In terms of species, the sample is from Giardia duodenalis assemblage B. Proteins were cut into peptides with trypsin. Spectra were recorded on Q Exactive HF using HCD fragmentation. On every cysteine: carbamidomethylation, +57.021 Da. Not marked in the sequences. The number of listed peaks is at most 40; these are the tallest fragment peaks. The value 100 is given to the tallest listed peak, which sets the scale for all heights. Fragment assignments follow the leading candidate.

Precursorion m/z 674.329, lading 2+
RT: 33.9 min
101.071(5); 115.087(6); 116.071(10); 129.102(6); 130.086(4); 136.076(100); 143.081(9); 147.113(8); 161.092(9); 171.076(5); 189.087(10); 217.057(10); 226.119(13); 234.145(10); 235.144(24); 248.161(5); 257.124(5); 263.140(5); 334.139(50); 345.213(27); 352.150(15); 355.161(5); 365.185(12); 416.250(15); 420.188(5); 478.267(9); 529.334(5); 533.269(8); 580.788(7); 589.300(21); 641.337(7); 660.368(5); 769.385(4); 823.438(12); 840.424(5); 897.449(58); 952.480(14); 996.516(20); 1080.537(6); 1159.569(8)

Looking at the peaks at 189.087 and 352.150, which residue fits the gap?
The distance between the peaks is 163.063, which fits the residue mass of tyrosine (Y), 163.063.

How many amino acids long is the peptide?
Length: 12 residues.

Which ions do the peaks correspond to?
101.071 Imm-Q, 129.102 y1-H2O, 130.086 y1-NH3, 136.076 Imm-Y, 147.113 y1, 161.092 a2, 171.076 b2-H2O, 189.087 b2, 234.145 y2, 235.144 internal-YV-CO, 257.124 internal-GAQ, 263.140 internal-YV, 334.139 b3-H2O, 352.150 b3, 365.185 y3, 420.188 internal-GAQY, 478.267 y4, 641.337 y5, 769.385 y6, 840.424 y7, 897.449 y8, 996.516 y9, 1159.569 y10

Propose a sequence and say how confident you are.
STYVGAQYLMSK (prob. 90%)
Another precursor seems to contribute: LGPQEYMIAPTK, charge 2, m/z 674.35; its peaks: 248.161 y2, 345.213 y3, 416.250 y4, 529.334 y5, 823.438 y7, 952.480 y8, 1080.537 y9